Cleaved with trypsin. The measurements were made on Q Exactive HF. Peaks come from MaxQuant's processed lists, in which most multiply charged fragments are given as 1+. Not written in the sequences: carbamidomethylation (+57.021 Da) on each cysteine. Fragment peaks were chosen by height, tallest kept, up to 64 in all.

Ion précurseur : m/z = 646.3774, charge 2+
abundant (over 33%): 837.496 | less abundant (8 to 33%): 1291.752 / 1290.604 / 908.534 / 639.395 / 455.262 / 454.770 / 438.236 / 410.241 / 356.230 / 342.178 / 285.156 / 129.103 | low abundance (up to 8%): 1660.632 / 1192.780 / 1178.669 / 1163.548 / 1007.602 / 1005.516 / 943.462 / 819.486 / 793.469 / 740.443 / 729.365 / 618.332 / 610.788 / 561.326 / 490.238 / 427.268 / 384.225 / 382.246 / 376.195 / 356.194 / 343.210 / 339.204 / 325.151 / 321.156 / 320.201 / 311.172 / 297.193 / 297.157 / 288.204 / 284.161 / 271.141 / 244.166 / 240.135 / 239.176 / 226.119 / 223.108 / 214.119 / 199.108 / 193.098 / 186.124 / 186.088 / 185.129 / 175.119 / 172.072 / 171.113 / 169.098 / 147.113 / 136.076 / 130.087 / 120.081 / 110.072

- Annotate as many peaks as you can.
  y1+ at 175.119, y3+ at 343.210, y6+ at 639.395, y6++ at 320.201, y7+ at 740.443, y8+ at 837.496, y9+ at 908.534, y9++ at 454.770, y10+ at 1007.602, y11++ at 561.326, y12+ at 1178.669, b2+ at 171.113, b3+ at 285.156, b4+ at 384.225, b5+ at 455.262, y8-H2O+ at 819.486, b5-NH3+ at 438.236, a4+ at 356.230, a5+ at 427.268, precursor+ at 1291.752, internal-AP at 169.098, internal-GN at 172.072, internal-NV-CO at 186.124, internal-PT at 199.108, internal-NV at 214.119, internal-GNV at 271.141, internal-PAK at 297.193, internal-GNVA at 342.178

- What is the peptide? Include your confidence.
  LGNVAPTPAKPAR
Conf.: very high

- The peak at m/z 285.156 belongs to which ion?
  m/z 285.156 corresponds to b3+, i.e. the first 3 residues (LGN), charge 1+.

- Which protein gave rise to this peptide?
  Treacle protein (Tcof1, O08784), residues 242 to 254.

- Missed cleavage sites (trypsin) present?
  It has none.

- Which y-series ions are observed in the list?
  y1, y3, y6, y7, y8, y9, y10, y11 and y12.